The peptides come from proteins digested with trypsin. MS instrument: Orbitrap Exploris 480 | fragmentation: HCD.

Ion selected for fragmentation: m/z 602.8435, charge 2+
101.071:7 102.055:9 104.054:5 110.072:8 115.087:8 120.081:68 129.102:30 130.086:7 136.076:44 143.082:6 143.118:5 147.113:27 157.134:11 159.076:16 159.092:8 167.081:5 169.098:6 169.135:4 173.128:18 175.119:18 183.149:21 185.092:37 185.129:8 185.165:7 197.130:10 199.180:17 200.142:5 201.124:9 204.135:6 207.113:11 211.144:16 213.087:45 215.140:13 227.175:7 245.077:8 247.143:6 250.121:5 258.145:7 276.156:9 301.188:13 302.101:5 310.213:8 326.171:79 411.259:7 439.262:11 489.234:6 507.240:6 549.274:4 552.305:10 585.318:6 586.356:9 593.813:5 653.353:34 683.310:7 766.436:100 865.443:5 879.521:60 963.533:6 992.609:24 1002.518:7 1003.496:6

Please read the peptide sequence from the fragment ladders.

From precursor m/z 602.8435 and charge 2+, the neutral mass comes to 1203.672 Da.

y fragments, read from the C-terminus, starting with one water and one proton (19.018):
y1 147.113: +128.095 = K
y2 276.156: +129.043 = E
y4 552.305: +276.149 = perhaps L/I + Y (order unknown)
y5 653.353: +101.048 = T
y6 766.436: +113.083 = L/I
y7 879.521: +113.085 = L/I
y8 992.609: +113.088 = L/I
From the final y ion to the whole peptide (MH+): 212.07 = perhaps D + P (order unknown)

The b ladder begins at 1.007 (a proton) and is read from the N-terminus:
b2 213.087: +212.080 = perhaps D + P (order unknown)
b3 326.171: +113.084 = L/I

So far the sequence reads [gap 212.080]LLLT[gap 276.149]EK, with masses in place of the unread parts. L stands for leucine or isoleucine, which have the same mass.

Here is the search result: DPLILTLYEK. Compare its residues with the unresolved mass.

212.080 = DP (calculated 212.080)
276.149 = LY (calculated 276.147)
Peptide mass: 1203.675 Da (calculated).

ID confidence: 99%
Matched peaks: {"immonium E": 102.055, "y1-H2O": 129.102, "y1-NH3": 130.086, "immonium Y": 136.076, "y1": 147.113, "internal PL-CO": 183.149, "a2": 185.092, "internal LT-H2O": 197.130, "internal LI-CO": 199.180, "internal PL": 211.144, "b2": 213.087, "internal LT": 215.140, "internal LI": 227.175, "y2-H2O": 258.145, "y2": 276.156, "b3": 326.171, "y4": 552.305, "y5": 653.353, "y6": 766.436, "y7": 879.521, "y8": 992.609}